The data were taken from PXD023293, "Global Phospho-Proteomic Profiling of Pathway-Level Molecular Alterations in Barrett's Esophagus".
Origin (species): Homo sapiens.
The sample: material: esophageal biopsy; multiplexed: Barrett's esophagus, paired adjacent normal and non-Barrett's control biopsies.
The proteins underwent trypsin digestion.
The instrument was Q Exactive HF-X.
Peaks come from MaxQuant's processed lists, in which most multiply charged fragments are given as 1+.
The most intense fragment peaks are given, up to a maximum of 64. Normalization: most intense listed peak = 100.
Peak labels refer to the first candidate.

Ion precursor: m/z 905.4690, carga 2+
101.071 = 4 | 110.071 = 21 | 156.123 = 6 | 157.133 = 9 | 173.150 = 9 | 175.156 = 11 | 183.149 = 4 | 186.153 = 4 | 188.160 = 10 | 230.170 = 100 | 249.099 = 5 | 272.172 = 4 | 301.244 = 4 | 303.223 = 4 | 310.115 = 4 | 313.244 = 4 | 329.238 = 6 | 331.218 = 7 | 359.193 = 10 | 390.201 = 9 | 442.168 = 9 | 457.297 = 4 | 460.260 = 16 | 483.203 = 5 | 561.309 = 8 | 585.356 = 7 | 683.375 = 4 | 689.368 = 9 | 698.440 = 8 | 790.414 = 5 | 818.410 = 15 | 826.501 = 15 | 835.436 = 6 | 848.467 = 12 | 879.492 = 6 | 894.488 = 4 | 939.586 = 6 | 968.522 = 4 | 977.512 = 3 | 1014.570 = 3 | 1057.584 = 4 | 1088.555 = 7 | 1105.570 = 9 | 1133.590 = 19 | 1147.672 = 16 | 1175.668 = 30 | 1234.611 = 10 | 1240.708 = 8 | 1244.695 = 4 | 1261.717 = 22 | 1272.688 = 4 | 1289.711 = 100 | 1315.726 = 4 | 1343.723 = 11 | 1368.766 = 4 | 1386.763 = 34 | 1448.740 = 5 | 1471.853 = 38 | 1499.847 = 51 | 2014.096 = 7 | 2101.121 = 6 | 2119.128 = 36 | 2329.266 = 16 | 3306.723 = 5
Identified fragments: 442.168 [y4], 329.238 [b1 +[TMT6plex]-V], 457.297 [b2 +Q], 585.356 [b3 +Q], 698.440 [b4 +L], 826.501 [b5 +Q], 939.586 [b6 +I], 1240.708 [b9 +SVD], 1368.766 [b10 +Q], 301.244 [a1], 101.071 [immonium Q], 110.071 [immonium H], 230.170 [tag ion]
Peptide: [TMT6plex]-VQQLQISVDQHGDN (highly likely, 85%) or something unlisted (less likely, 15%)
Modified residues: a TMT 6/10/11-plex tag on the N-terminus | Calculated mass: 1808.9220 Da | Error: +0.8 ppm | Explained intensity: 23% | Cleavages seen: 8 of 13 | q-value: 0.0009 | Neutral mass: 1808.923 Da | Peptide ends: one end was not made by the enzyme | Residues whose order the peaks leave open: S7-D9, H11-N14